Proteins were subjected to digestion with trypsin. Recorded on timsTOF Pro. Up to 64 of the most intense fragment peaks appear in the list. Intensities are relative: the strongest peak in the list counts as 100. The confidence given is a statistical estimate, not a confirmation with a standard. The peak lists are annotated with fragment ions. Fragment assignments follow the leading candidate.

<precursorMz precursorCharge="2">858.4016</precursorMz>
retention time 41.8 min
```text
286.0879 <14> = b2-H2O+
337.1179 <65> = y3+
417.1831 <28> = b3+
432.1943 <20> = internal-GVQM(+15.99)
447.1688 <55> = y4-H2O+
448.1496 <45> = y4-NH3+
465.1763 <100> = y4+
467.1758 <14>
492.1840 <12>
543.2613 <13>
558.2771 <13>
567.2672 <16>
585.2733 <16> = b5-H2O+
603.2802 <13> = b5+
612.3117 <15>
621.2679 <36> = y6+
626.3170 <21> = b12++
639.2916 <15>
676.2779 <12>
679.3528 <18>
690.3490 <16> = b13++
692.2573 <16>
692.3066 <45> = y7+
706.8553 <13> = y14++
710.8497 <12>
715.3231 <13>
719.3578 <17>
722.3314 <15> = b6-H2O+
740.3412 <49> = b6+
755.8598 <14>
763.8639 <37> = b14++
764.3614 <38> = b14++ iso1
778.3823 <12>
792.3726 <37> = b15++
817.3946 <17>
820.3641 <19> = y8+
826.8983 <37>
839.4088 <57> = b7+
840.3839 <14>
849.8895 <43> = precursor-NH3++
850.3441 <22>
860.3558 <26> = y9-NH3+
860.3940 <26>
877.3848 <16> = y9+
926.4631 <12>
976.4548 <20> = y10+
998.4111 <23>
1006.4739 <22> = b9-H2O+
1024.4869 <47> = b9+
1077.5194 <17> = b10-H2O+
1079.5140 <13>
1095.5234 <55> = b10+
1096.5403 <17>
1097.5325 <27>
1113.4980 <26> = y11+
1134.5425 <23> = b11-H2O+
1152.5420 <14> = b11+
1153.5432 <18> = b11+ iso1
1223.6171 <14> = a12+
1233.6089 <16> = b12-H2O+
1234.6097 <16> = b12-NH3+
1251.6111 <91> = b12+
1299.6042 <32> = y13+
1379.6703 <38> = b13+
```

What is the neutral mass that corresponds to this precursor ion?
(m/z − 1.00728) × 2 = 1714.789 Da.

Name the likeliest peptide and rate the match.
EC(+71.04)ISVHVGQAGVQM(+15.99)GN, 0.99

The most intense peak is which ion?
Identity of m/z 465.1763: y4+ - the last 4 residues (QMGN), charge 1+.

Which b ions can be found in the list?
b3, b5, b6, b7, b9, b10, b11, b12, b13, b14 and b15.